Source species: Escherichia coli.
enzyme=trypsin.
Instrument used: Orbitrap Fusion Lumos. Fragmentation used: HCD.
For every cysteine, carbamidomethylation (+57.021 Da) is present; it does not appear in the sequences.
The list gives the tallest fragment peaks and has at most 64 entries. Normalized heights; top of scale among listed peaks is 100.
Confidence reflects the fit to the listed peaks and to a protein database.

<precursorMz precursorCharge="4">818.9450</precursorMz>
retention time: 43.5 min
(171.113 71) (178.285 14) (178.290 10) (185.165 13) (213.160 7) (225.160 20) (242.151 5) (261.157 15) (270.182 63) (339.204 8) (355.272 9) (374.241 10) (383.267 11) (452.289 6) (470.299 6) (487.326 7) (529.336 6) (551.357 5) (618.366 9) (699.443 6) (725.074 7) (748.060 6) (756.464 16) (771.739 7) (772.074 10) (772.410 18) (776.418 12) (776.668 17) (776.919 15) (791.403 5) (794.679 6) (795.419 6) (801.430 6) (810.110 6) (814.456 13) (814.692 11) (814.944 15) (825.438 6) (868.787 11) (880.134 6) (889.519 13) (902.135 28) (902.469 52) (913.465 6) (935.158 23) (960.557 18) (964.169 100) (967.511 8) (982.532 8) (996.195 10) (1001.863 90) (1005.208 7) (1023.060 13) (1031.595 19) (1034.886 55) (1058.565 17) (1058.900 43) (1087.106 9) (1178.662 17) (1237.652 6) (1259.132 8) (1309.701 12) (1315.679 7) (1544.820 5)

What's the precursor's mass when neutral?
Using (m/z − 1.00728) × 4, the mass is 3271.751 Da.

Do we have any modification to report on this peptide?
No, nothing to report.

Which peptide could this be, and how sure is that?
- VAVLSVTEGEDKPLKYPHMFAAASLMLLNK: near certain

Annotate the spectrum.
171.113: b(2)
185.165: internal VL-CO
213.160: internal VL
261.157: y(2)
270.182: b(3)
355.272: a(4)
374.241: y(3)
383.267: b(4)
452.289: b(5)-H2O
470.299: b(5)
487.326: y(4)
551.357: b(6)-H2O
618.366: y(5)
725.074: y(19)(3+)
748.060: b(20)(3+)
771.739: b(21)(3+)
772.074: b(21)(3+)+i
772.410: y(14)(2+)
776.418: y(28)(4+)
776.668: y(28)(4+)+i
776.919: y(28)(4+)+2i
795.419: b(22)(3+)
814.692: p-NH3(4+)
814.944: p-NH3(4+)+i
825.438: y(22)(3+)
889.519: y(8)
902.135: y(24)(3+)
902.469: y(24)(3+)+i
935.158: y(25)(3+)
960.557: y(9)
964.169: y(26)(3+)
967.511: b(10)-H2O
982.532: b(18)(2+)
1001.863: y(27)(3+)
1023.060: y(18)(2+)
1031.595: y(10)
1034.886: y(28)(3+)
1058.565: y(29)(3+)
1058.900: y(29)(3+)+i
1087.106: y(19)(2+)
1178.662: y(11)
1237.652: y(22)(2+)
1309.701: y(12)